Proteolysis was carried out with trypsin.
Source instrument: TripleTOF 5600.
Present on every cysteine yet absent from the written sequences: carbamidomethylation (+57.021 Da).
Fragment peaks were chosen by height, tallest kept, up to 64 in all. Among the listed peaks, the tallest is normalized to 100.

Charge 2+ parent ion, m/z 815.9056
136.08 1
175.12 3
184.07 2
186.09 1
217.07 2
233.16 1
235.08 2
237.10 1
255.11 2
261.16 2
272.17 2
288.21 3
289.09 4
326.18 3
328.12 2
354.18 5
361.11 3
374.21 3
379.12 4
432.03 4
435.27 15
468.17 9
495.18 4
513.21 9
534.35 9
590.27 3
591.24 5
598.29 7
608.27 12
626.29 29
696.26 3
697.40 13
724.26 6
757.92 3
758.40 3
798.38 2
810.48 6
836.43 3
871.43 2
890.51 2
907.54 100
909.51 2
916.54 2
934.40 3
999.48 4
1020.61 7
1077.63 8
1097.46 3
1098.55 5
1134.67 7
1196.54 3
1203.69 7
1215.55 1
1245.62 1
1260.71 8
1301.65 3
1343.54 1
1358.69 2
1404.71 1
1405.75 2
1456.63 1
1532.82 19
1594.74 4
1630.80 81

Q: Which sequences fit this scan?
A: AGGSGS[Phospho]GGLPLYVFLR
Confidence: firm, 99%

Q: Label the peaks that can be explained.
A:
- 136.08: imm. Y
- 175.12: y1
- 186.09: b3
- 233.16: FL-CO internal
- 255.11: b4-H2O
- 261.16: FL internal
- 288.21: y2
- 435.27: y3
- 513.21: b8-H3PO4
- 534.35: y4
- 626.29: b9-H3PO4
- 697.40: y5
- 724.26: b9
- 810.48: y6
- 836.43: b11-H3PO4
- 890.51: y7-NH3
- 907.54: y7
- 934.40: b11
- 999.48: b12-H3PO4
- 1020.61: y8
- 1077.63: y9
- 1097.46: b12
- 1098.55: b13-H3PO4
- 1134.67: y10
- 1196.54: b13
- 1203.69: y11-H3PO4
- 1245.62: b14-H3PO4
- 1260.71: y12-H3PO4
- 1301.65: y11
- 1358.69: y12
- 1630.80: precursor

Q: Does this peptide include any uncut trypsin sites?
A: The peptide contains none.